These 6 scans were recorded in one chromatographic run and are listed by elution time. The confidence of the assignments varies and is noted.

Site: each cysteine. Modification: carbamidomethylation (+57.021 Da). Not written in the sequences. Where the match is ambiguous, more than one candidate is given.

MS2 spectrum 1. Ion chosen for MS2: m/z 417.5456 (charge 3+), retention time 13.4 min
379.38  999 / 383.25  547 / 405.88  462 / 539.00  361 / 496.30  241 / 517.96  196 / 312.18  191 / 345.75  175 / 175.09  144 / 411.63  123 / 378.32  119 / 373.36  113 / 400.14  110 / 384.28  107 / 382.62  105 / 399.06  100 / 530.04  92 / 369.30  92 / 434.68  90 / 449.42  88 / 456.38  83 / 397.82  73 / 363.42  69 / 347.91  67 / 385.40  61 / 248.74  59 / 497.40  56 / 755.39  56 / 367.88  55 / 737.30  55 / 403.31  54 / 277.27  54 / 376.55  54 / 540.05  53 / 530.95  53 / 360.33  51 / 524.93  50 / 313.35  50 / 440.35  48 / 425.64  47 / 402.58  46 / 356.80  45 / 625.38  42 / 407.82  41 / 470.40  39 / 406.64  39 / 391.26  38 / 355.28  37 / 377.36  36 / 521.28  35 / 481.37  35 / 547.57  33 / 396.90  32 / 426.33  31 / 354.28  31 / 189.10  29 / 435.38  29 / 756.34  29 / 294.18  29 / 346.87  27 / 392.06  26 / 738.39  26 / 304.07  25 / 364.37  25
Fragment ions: no assignments
Suggested sequence: none found
Observed mass: 1249.615 Da

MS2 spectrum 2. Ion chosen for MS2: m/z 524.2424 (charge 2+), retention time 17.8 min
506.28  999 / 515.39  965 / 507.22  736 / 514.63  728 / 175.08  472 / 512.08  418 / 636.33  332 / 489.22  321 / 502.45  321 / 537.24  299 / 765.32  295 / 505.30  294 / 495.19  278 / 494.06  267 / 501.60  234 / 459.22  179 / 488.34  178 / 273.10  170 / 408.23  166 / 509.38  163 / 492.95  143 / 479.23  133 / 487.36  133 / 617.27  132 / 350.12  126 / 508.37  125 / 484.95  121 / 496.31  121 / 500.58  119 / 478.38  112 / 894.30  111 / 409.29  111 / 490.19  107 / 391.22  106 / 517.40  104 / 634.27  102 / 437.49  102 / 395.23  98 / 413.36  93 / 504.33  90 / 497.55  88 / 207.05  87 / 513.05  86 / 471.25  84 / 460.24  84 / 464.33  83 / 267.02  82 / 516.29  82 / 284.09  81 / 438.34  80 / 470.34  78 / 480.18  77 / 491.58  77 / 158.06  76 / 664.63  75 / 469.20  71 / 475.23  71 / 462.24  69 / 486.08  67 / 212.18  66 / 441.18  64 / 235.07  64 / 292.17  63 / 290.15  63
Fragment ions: no assignments
Suggested sequence: no peptide assigned
Observed mass: 1046.470 Da

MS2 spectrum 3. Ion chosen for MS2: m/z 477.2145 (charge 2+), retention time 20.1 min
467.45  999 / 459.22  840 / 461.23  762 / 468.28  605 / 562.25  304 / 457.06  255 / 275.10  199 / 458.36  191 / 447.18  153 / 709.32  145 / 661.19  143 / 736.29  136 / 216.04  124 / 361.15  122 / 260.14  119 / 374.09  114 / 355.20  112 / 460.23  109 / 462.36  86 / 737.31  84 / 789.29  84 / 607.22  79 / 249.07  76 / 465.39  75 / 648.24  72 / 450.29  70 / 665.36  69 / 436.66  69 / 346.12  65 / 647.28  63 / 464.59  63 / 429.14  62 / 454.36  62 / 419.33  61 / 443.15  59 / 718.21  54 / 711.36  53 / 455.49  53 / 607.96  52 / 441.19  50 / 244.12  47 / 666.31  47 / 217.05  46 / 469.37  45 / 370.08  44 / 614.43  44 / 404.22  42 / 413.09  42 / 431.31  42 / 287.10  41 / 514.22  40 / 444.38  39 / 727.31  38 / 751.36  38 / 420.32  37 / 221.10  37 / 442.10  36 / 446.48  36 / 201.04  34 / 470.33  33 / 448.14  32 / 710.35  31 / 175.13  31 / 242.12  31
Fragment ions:
- y5, 461.23
- y6, 562.25
- y3, 275.10
- y7, 709.32
- b6-H2O, 661.19
- b7, 736.29
- b3-H2O, 374.09
- y7 2+, 355.20
- y5 M+1, 462.36
- b7 M+1, 737.31
- b8-H2O, 789.29
- b7-H2O, 718.21
- y4, 404.22
- y7 M+1, 710.35
Suggested sequence: EDFTGEGAK [0.99]
Mods: none
Chemical formula: C40H60N10O17
Theoretical neutral mass: 952.4138 Da
Matched intensity: 29%
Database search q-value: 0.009
Source protein: Putative acyl-[acyl-carrier-protein] desaturase DesA1 (desA1, P9WNZ7)
Observed mass: 952.414 Da

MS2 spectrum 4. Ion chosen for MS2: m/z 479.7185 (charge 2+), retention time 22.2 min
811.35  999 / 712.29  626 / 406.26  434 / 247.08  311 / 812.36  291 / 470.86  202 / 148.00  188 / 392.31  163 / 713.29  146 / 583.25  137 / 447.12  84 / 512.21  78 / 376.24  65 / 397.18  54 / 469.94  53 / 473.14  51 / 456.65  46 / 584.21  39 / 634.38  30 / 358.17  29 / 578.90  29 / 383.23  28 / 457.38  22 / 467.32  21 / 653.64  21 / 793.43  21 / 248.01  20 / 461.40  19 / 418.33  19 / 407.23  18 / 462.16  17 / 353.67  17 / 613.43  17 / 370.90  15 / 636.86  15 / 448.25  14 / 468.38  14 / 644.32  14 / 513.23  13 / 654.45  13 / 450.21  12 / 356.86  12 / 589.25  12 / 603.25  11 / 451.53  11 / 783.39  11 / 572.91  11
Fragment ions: no assignments
Suggested sequence: unknown
Observed mass: 957.422 Da

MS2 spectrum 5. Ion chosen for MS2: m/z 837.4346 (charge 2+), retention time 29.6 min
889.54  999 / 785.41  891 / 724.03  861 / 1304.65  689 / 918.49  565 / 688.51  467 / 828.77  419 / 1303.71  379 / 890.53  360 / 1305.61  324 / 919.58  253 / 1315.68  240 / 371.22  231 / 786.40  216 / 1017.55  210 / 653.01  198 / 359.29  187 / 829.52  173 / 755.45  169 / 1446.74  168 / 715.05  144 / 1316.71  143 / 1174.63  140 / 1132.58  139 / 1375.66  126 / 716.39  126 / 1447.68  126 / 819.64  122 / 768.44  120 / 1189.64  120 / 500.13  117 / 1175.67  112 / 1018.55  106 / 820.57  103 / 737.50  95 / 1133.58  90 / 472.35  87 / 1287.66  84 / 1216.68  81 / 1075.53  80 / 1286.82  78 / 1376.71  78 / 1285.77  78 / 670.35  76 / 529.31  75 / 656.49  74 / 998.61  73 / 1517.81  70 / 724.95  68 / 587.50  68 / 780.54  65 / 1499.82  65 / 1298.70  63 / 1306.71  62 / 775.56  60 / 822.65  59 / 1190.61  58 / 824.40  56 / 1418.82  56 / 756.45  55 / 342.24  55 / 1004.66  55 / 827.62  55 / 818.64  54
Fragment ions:
- y8, 889.54
- b7, 785.41
- precursor-H2O 2+, 828.77
- y12, 1303.71
- y8 M+1, 890.53
- b12, 1315.68
- b3, 371.22
- b7 M+1, 786.40
- y3, 359.29
- b12 M+1, 1316.71
- y11, 1174.63
- b7-NH3, 768.44
- b4, 500.13
- y11 M+1, 1175.67
- a4, 472.35
- a12, 1287.66
- b11, 1216.68
- y10, 1075.53
- y12-H2O, 1285.77
- b6, 670.35
- y5, 529.31
- b9, 998.61
- y14, 1517.81
- b12-NH3, 1298.70
- y7, 775.56
- y13, 1418.82
- y3-NH3, 342.24
- y9, 1004.66
Suggested sequence: RVDEVADNVFAVPSR [0.99]
Mods: none
Chemical formula: C72H116N22O24
Theoretical neutral mass: 1672.8533 Da
Matched intensity: 47%
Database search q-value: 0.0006
Source protein: L-lysine-epsilon aminotransferase (lat, P9WQ77)
Observed mass: 1672.855 Da

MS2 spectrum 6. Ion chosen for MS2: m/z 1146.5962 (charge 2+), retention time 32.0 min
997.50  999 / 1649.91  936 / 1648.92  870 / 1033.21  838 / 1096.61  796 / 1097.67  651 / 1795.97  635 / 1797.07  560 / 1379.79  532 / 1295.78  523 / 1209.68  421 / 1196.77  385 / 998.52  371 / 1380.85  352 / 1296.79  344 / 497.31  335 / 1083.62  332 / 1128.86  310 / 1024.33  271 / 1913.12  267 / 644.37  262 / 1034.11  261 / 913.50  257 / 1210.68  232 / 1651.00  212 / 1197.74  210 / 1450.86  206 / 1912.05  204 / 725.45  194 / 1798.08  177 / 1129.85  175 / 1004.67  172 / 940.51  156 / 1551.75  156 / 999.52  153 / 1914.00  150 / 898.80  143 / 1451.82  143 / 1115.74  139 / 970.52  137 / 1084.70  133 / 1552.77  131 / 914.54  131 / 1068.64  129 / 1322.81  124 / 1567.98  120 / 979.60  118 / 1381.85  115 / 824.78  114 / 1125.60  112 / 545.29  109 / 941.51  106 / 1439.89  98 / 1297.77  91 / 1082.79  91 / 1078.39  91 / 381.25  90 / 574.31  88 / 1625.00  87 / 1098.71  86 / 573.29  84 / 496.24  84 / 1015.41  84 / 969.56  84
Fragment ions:
- y10, 997.50
- y17 M+1, 1649.91
- y17, 1648.92
- y21 2+, 1033.21
- y11, 1096.61
- y11 M+1, 1097.67
- y18, 1795.97
- y14, 1379.79
- b13, 1295.78
- y12, 1209.68
- b12, 1196.77
- y10 M+1, 998.52
- y14 M+1, 1380.85
- b13 M+1, 1296.79
- b5, 497.31
- b11, 1083.62
- b20 M+1, 1913.12
- b6, 644.37
- b9, 913.50
- y12 M+1, 1210.68
- b12 M+1, 1197.74
- y15, 1450.86
- b20, 1912.05
- y7, 725.45
- y20 2+, 1004.67
- y9, 940.51
- y16, 1551.75
- y18 2+, 898.80
- y15 M+1, 1451.82
- b10, 970.52
- b11 M+1, 1084.70
- y16 M+1, 1552.77
- b9 M+1, 914.54
- y13, 1322.81
- b16, 1567.98
- y9 M+1, 941.51
- b15, 1439.89
- y3, 381.25
- b17, 1625.00
- y4, 496.24
Suggested sequence: VKGPDFPTAGLIVGSQGTADAYK [0.99]
Mods: none
Chemical formula: C103H162N26O33
Theoretical neutral mass: 2291.1798 Da
Matched intensity: 78%
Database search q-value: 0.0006
Source protein: DNA gyrase subunit A (gyrA, P9WG47)
Observed mass: 2291.178 Da

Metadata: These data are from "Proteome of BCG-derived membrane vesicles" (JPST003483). In terms of species, the sample is from Mycobacterium tuberculosis variant bovis BCG. Conditions of this sample: strain: BCG; material: membrane vesicles; extract: SDS-PAGE in-gel tryptic digest. Protease used: trypsin. Data were collected on LTQ Orbitrap Velos Pro. Fragment tolerance: 0.5 m/z.